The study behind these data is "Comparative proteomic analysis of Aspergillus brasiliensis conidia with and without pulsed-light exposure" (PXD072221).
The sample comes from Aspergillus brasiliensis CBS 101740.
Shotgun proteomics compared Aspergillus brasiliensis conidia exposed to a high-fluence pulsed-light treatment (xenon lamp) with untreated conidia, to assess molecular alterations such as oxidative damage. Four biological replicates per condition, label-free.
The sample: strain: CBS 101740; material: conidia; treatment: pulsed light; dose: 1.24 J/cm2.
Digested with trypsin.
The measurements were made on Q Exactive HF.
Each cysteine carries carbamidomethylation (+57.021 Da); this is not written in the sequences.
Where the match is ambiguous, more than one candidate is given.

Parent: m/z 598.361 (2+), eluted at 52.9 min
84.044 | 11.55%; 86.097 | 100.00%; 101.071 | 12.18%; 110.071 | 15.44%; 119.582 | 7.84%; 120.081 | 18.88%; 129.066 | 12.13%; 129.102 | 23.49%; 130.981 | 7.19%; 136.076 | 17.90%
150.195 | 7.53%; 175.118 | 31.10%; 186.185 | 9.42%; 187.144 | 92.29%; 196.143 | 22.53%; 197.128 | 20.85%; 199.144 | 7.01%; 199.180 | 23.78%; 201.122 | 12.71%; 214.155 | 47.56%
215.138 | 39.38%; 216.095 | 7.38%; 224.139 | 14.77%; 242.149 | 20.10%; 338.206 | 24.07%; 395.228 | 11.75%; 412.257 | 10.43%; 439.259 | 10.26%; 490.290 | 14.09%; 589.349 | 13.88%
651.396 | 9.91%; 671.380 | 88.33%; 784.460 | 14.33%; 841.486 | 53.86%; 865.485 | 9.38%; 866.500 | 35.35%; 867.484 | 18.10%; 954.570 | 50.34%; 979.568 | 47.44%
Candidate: QILGIGASPALR
Match probability: 90%
Formula: C53H94N16O15
Theoretical neutral mass: 1194.7085 Da
Explained intensity: 52%
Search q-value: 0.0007
Protein: Enoyl reductase (ER) domain-containing protein (ASPBRDRAFT_114664, A0A1L9V1Z8)
Protein positions: 286-297
Taxon: Aspergillus brasiliensis
Order taken from the database: Q1-I2, G6-L11
Fragment ions:
86.097 → imm. L/I
671.380 → y7
841.486 → y9
954.570 → y10
214.155 → a2
175.118 → y1
338.206 → b3-NH3
242.149 → b2
224.139 → b2-H2O
784.460 → y8
589.349 → parent-H2O++
101.071 → a1
129.066 → internal GA
395.228 → b4-NH3
84.044 → imm. Q-NH3
412.257 → b4